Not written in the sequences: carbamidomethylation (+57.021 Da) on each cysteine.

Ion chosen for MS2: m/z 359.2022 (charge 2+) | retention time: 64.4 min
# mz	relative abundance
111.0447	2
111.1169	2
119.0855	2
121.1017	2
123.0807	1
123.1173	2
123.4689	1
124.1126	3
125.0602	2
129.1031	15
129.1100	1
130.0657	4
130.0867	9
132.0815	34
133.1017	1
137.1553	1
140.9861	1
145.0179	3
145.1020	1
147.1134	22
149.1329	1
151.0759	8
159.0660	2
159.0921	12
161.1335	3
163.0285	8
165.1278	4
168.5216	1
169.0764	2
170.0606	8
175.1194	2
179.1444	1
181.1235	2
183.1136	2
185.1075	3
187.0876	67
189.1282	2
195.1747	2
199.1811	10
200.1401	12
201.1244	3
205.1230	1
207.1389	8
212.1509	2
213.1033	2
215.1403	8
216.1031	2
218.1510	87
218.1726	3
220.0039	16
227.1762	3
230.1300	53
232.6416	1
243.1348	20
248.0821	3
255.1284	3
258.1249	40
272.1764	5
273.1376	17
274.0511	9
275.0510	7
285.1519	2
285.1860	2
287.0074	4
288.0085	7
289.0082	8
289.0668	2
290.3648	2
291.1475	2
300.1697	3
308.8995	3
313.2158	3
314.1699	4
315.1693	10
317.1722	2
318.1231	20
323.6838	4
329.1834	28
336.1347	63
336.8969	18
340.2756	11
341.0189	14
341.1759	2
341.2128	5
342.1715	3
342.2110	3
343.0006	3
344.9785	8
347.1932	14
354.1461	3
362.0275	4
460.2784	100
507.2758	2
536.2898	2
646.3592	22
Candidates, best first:
1. AWLEAK (confidence 98%)
Chemical formula: C34H52N8O9 | Mass error: +5.7 ppm | Backbone bonds with an ion: 5 of 5 | Taxon: Homo sapiens | Observed mass: 716.390 Da | Residues whose order the peaks leave open: none
Matched peaks: y4 (460.2784), y2 (218.1510), a2 (230.1300), b2 (258.1249), y3-H2O (329.1834), y5 (646.3592), y1 (147.1134), internal LE (243.1348), y1-H2O (129.1031), y3 (347.1932), immonium W (159.0921), y2-H2O (200.1401), y5-NH3++ (315.1693), y1-NH3 (130.0867), internal LE-CO (215.1403), internal WL-CO (272.1764), y5++ (323.6838), internal LEA (314.1699), y2-NH3 (201.1244), internal WL (300.1697)

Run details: Sample origin: Homo sapiens. Cleaved with trypsin. Fragmented by HCD.